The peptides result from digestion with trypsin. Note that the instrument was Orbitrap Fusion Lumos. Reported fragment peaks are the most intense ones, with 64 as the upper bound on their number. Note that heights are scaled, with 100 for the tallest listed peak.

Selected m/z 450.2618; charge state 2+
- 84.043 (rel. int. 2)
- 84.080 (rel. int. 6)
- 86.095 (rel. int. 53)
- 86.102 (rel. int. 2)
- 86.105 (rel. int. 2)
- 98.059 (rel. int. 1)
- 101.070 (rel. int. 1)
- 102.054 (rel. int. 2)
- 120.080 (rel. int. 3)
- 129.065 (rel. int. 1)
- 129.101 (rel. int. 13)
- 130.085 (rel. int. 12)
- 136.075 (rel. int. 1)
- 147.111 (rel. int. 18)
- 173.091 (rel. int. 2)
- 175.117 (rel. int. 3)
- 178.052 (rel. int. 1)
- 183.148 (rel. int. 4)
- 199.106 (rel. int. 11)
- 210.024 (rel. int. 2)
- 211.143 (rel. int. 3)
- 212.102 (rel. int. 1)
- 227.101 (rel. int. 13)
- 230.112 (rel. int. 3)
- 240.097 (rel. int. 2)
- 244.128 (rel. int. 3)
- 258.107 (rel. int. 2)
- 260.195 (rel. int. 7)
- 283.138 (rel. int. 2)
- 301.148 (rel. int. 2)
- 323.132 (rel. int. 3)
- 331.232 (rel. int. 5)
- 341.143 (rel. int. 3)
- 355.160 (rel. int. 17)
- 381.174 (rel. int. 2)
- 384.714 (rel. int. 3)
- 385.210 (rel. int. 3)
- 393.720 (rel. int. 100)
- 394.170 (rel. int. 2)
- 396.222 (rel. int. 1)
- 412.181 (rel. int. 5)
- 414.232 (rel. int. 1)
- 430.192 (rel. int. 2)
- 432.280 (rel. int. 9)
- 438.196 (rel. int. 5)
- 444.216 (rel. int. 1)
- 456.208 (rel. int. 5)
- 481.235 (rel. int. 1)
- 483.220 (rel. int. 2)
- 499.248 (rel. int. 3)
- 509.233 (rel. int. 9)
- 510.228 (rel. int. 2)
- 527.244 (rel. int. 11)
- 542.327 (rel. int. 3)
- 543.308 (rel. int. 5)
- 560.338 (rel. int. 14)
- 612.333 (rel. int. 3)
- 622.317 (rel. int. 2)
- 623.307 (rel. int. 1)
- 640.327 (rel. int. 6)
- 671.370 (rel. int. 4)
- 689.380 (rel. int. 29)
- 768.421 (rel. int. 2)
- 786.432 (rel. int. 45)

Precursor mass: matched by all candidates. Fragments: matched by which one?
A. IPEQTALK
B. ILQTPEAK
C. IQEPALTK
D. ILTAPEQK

Choose A, IPEQTALK. Count of matched b and y ions: 10 for A, 3 for B, 4 for C and 3 for D.

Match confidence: 99%
Interpreted peaks: 393.720 [y7 2+], 86.095 [immonium L/I], 786.432 [y7], 689.380 [y6], 147.111 [y1], 355.160 [int. PEQ], 560.338 [y5], 129.101 [y1-H2O], 227.101 [int. PE], 130.085 [y1-NH3], 199.106 [int. PE-CO], 527.244 [int. PEQTA], 432.280 [y4], 260.195 [y2], 640.327 [b6], 84.080 [immonium K-NH3], 543.308 [y5-NH3], 456.208 [int. PEQT], 331.232 [y3], 183.148 [a2], 671.370 [y6-H2O], 612.333 [a6], 542.327 [y5-H2O], 211.143 [b2], 385.210 [y7-NH3 2+], 384.714 [y7-H2O 2+], 230.112 [int. QT], 84.043 [immonium E-H2O], 240.097 [int. EQ-H2O], 622.317 [b6-H2O], 430.192 [int. EQTA], 258.107 [int. EQ], 301.148 [int. QTA], 768.421 [y7-H2O], 283.138 [int. QTA-H2O], 173.091 [int. TA], 102.054 [immonium E], 101.070 [immonium Q], 212.102 [int. QT-H2O], 414.232 [int. QTAL], 623.307 [b6-NH3]